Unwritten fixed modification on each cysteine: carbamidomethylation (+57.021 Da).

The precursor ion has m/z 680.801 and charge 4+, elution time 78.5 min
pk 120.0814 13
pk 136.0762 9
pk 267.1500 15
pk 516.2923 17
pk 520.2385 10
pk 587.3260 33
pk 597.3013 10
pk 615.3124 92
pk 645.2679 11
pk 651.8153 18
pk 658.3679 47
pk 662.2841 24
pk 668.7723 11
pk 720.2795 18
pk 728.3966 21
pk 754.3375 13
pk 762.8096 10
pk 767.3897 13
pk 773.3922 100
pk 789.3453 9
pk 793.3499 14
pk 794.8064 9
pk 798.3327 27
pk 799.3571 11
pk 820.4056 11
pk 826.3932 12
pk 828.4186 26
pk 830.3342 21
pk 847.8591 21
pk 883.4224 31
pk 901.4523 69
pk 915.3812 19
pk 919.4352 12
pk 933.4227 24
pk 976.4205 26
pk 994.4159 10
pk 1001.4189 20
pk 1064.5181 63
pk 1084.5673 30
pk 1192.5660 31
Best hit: FFTLGSHTAVASTGDYSDHQM[Oxidation]M[Oxidation]ER
Confidence: 60%
Neutral mass: 2719.175 Da
Explained peaks: [(120.08, "imm(F)"), (136.08, "imm(Y)"), (267.15, "a2"), (651.82, "b13-H2O^2+"), (762.81, "y13-CH4SO^2+"), (794.81, "y13^2+"), (799.36, "y6-CH4SO"), (830.33, "y14^2+"), (915.38, "y16^2+")]
Apparently also in the isolation window: GESDPAYQQYQDAANNLR, charge 3, m/z 680.64; its peaks: y4 516.29, y5 587.33, y6 658.37, b7 720.28, y7 773.39, y8 901.45, y9 1064.52, y10 1192.57

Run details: The study covers Homo sapiens and Toxoplasma gondii RH. The sample: strain: RH AP2XII-1 mAID / AP2XI-2 mAID; material: infected human foreskin fibroblast cells; genotype: AP2XII-1 and AP2XI-2 conditional double knockdown (auxin-inducible degron); treatment: indole-3-acetic acid (AP2 depletion); time: 48 h; medium: DMEM with 10% fetal bovine serum. The proteins underwent trypsin digestion. The instrument was Q Exactive HF.